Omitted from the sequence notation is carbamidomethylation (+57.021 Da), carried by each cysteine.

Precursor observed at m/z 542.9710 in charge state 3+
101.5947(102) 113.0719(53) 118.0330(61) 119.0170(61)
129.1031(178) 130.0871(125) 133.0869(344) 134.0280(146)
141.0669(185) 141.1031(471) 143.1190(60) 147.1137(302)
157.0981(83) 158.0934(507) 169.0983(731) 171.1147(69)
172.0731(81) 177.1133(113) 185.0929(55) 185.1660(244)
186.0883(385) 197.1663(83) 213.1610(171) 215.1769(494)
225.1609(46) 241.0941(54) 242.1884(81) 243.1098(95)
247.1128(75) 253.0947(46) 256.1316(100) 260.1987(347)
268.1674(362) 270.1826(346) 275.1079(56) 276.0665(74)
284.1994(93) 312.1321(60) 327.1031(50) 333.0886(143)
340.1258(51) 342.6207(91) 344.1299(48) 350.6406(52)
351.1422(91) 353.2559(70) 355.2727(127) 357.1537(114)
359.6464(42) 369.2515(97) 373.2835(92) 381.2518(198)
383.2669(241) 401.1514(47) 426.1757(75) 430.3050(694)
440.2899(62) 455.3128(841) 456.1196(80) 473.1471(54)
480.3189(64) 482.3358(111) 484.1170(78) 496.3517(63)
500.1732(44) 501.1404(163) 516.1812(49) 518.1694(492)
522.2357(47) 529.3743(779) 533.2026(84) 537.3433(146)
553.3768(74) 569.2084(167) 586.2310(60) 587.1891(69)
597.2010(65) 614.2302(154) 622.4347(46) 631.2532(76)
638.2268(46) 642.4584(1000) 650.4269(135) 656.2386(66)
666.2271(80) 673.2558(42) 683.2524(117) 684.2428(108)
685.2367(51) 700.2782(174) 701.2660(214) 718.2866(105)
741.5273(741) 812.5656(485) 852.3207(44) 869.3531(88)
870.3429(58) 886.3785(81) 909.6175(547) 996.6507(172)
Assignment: NAGN(deam)CLSPAVIVGLLK
Chance of being right: 0.99
PTMs: deamidation on N4
Calculated monoisotopic mass: 1625.8811 Da
Mass error: +6.2 ppm
Intensity explained: 73%
Bond coverage: 13 of 15
Protein match: D-3-phosphoglycerate dehydrogenase (PHGDH, O43175)
Organism: Homo sapiens
Precursor neutral mass: 1625.891 Da
Order not shown by the fragments: N1-A2, N4-C5
Marked peaks: 642.4584: y6, 455.3128: y9^2, 529.3743: y5, 741.5273: y7, 169.0983: int. PA, 430.3050: y4, 909.6175: y9, 158.0934: a2, 518.1694: b5, 812.5656: y8, 141.1031: int. PA-CO, 186.0883: b2, 268.1674: int. PAV, 260.1987: y2, 270.1826: int. IVG, 147.1137: y1, 185.1660: int. VI-CO, 383.2669: int. AVIV, 701.2660: b7-NH3, 381.2518: int. PAVI, 129.1031: y1-H2O, 700.2782: b7-H2O, 996.6507: y10, 213.1610: int. VI, 501.1404: b5-NH3, 614.2302: b6-NH3, 537.3433: int. PAVIVG, 333.0886: int. GN(deam)C, 355.2727: y3-H2O, 130.0871: y1-NH3, 718.2866: b7, 256.1316: int. SPA, 369.2515: int. VIVG, 243.1098: b3, 284.1994: int. AVI, 373.2835: y3, 869.3531: b9-NH3, 157.0981: int. VG, 242.1884: y2-H2O, 886.3785: b9, 631.2532: b6, 276.0665: int. N(deam)C, 171.1147: int. AV, 480.3189: int. PAVIV, 143.1190: int. AV-CO, 185.0929: int. SP, 340.1258: b4-H2O

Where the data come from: Taxon: Homo sapiens. Conditions of this sample: method: Q Exactive, LC-MS/MS. Enzyme used for proteolysis: trypsin. Ion dissociation was performed by HCD.